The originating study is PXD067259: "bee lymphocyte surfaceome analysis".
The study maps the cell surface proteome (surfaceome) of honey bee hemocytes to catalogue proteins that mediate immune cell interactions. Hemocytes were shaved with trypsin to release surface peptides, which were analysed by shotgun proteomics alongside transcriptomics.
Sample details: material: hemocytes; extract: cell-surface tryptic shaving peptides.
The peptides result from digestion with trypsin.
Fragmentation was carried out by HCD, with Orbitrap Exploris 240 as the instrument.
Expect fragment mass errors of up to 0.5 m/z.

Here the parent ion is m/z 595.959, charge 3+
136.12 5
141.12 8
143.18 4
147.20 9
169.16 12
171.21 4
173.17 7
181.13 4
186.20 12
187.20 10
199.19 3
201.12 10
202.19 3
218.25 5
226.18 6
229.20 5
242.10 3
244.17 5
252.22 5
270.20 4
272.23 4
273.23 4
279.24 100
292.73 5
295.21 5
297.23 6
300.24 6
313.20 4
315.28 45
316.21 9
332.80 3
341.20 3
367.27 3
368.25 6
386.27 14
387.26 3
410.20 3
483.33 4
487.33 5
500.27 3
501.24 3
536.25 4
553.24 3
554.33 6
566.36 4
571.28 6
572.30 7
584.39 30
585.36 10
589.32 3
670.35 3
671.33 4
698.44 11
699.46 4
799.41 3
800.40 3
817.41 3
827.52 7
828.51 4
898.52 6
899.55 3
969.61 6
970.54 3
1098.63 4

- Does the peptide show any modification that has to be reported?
  No, none to report.

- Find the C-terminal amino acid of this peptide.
  Lysine, K.

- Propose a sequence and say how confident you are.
  ANSGSTAVEAAENPTAPAK - very high, 99%

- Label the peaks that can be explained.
  315.28 y3; 584.39 y6; 386.27 y4; 169.16 b2-NH3; 186.20 b2; 698.44 y7; 585.36 y6 isotope; 201.12 y2-NH3; 147.20 y1; 827.52 y8; 572.30 b7-NH3; 297.23 y3-H2O; 571.28 b7-H2O; 969.61 y10; 898.52 y9; 368.25 y4-H2O; 218.25 y2; 292.73 y6(2+); 487.33 y5; 244.17 y5(2+); 313.20 b4-NH3; 671.33 b8-NH3; 699.46 y7 isotope; 1098.63 y11; 566.36 y6-H2O; 828.51 y8 isotope; 387.26 y4 isotope; 817.41 b9; 799.41 b9-H2O; 899.55 y9 isotope; 500.27 b6-H2O; 589.32 b7; 970.54 y10 isotope; 670.35 b8-H2O

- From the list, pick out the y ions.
  y1, y2, y3, y4, y5, y6, y7, y8, y9, y10 and y11.

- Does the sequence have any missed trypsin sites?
  Count: 0.

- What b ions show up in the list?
  b2, b7 and b9.

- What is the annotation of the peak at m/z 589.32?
  What appears at m/z 589.32 is b7, namely the first 7 residues (ANSGSTA), charge 1+.